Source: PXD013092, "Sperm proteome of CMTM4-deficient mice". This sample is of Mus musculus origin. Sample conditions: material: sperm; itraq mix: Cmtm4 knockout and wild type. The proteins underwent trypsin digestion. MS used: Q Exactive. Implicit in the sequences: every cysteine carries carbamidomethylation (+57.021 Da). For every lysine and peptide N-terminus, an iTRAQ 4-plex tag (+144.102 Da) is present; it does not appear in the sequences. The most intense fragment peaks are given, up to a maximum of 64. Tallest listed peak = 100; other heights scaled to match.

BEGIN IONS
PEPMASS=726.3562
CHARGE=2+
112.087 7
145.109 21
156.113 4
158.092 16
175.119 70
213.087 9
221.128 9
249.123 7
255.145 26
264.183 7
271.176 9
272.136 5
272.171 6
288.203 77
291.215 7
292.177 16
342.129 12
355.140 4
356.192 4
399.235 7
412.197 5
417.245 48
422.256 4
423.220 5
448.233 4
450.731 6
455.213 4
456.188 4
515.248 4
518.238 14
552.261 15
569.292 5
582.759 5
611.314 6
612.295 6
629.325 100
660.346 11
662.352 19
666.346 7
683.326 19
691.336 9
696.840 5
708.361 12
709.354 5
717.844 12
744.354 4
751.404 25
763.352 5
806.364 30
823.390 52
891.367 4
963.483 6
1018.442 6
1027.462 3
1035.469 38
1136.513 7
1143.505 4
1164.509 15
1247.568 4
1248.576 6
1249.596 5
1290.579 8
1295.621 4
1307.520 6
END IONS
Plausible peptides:
#1 FMERDPDELR (0.99)
Precursor error: -1.2 ppm; Explained intensity: 74%; Order not fixed by the main ion series: P6-D7
Annotation:
112.087  imm. R-NH3
145.109  intact tag
158.092  y1-NH3+
175.119  y1+
213.087  int. DP
264.183  a1+
271.176  y2-NH3+
272.136  int. RD
288.203  y2+
292.177  b1+
342.129  int. PDE
399.235  y3-H2O+
412.197  b5++
417.245  y3+
423.220  b2+
450.731  y7++
455.213  int. PDEL
515.248  y8++
518.238  b7++
552.261  b3+
582.759  b8++
611.314  y5-H2O+
612.295  y5-NH3+
629.325  y5+
691.336  b4-NH3+
708.361  b4+
717.844  precursor-NH3++
744.354  y6+
806.364  b5-NH3+
823.390  b5+
1018.442  b7-NH3+
1035.469  b7+
1136.513  a8+
1143.505  y9-NH3+
1164.509  b8+